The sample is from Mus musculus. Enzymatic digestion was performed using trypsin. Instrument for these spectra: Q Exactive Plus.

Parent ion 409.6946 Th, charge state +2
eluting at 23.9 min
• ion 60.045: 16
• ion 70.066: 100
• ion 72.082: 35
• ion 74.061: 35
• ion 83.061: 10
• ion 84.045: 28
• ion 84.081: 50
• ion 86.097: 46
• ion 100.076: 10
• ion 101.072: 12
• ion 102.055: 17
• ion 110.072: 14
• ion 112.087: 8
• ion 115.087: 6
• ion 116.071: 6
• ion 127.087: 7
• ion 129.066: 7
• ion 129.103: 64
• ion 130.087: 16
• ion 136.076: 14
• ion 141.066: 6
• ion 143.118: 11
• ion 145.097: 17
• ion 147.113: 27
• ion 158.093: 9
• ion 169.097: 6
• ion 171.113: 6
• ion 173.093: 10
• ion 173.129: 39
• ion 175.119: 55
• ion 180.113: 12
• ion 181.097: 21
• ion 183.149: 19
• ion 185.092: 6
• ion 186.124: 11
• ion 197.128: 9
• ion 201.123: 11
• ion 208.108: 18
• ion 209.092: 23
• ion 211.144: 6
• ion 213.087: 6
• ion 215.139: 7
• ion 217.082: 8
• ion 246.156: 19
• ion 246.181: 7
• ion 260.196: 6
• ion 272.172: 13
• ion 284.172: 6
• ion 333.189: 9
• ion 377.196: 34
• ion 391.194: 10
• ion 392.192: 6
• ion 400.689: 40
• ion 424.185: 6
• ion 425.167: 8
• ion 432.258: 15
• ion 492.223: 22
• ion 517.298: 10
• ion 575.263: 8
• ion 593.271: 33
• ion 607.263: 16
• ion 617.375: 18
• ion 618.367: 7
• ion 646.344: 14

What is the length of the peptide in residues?
The peptide has 7 residues.

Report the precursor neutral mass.
The expression (m/z − 1.00728) × 2 evaluates to 817.375 Da.

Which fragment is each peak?
175.119 [y1] | 246.156 [y2] | 377.196 [y3] | 492.223 [y4] | 593.271 [y5] | 158.093 [y1-NH3] | 575.263 [y5-H2O] | 208.108 [b2-H2O] | 209.092 [b2-NH3] | 424.185 [b4-H2O] | 425.167 [b4-NH3] | 101.072 [a1] | 400.689 [prec-H2O++] | 70.066 [P immonium] | 74.061 [T immonium] | 84.045 [Q-NH3 immonium] | 112.087 [R-NH3 immonium]

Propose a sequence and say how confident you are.
QPTDMAR
How sure: 98%
Alternative assignments: n/a

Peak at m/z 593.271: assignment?
What appears at m/z 593.271 is y5, namely the last 5 residues (TDMAR), charge 1+.